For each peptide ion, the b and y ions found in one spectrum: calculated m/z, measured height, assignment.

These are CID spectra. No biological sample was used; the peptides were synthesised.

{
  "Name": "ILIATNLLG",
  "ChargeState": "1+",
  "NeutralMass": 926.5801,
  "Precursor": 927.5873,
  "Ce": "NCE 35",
  "mz_values": [512.344,517.298,588.335,626.387,701.419,739.471,852.555],
  "intensity_values": [2.00,2.00,4.00,26.00,5.00,100.00,85.99],
  "assignment": ["b5","y5","y6","b6","y7","b7","b8"]
}

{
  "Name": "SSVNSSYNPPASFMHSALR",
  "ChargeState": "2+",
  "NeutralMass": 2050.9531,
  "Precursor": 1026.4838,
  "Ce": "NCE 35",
  "mz_values": [359.240,446.272,583.331,607.311,664.332,714.372,725.310,789.380,803.851,832.896,839.353,861.440,889.918,936.406,939.428,948.472,982.968,1019.509,1104.496,1116.562,1213.615,1327.658,1338.596,1469.637,1490.721,1577.753,1606.695,1877.849],
  "intensity_values": [1.00,3.00,4.00,6.00,1.00,6.00,2.00,2.00,3.00,4.00,8.00,5.00,5.00,2.00,3.00,8.00,2.00,2.00,2.00,11.00,100.00,21.00,1.00,1.00,6.00,3.00,3.00,2.00],
  "assignment": ["y3","y4","y5","y11²⁺","y12²⁺","y6","b7","y14²⁺","b15²⁺","y15²⁺","b8","y7","y16²⁺","b9","b18²⁺","y8","y18²⁺","y9","b11","y10","y11","y12","b13","b14","y13","y14","b15","b18"]
}

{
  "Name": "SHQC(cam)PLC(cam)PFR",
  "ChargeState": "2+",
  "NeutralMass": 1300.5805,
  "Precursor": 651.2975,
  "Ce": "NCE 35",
  "mz_values": [225.098,346.681,353.157,395.207,419.240,475.223,490.707,513.187,539.252,564.242,579.271,607.781,610.240,692.355,723.324,789.408,883.355,949.438,980.408,1077.497,1127.476],
  "intensity_values": [42.43,2.02,25.24,4.04,34.35,2.02,24.24,32.32,10.10,3.03,17.18,19.19,3.03,4.04,12.12,87.89,30.30,88.87,1.01,100.00,5.05],
  "assignment": ["b2","y5²⁺","b3","y6²⁺","y3","y7²⁺","b8²⁺","b4","y8²⁺","b9²⁺","y4","y9²⁺","b5","y5","b6","y6","b7","y7","b8","y8","b9"]
}

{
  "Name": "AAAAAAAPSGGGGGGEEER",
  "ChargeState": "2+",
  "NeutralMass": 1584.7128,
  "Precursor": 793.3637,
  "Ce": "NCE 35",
  "mz_values": [285.156,356.193,427.230,433.204,498.267,580.252,595.320,619.268,651.289,676.290,682.352,686.808,722.327,733.311,739.373,847.354,904.375,910.438,991.408,1088.460,1153.523,1159.497,1230.535,1301.572],
  "intensity_values": [2.00,8.00,18.99,1.00,32.01,3.00,1.00,1.00,2.00,2.00,2.00,3.00,2.00,2.00,3.00,2.00,4.00,2.00,2.00,100.00,2.00,21.00,7.00,2.00],
  "assignment": ["b4","b5","b6","y3","b7","y13²⁺","b8","y5","y15²⁺","y6","b9","y16²⁺","y17²⁺","y7","b10","y9","y10","b13","y11","y12","b16","y13","y14","y15"]
}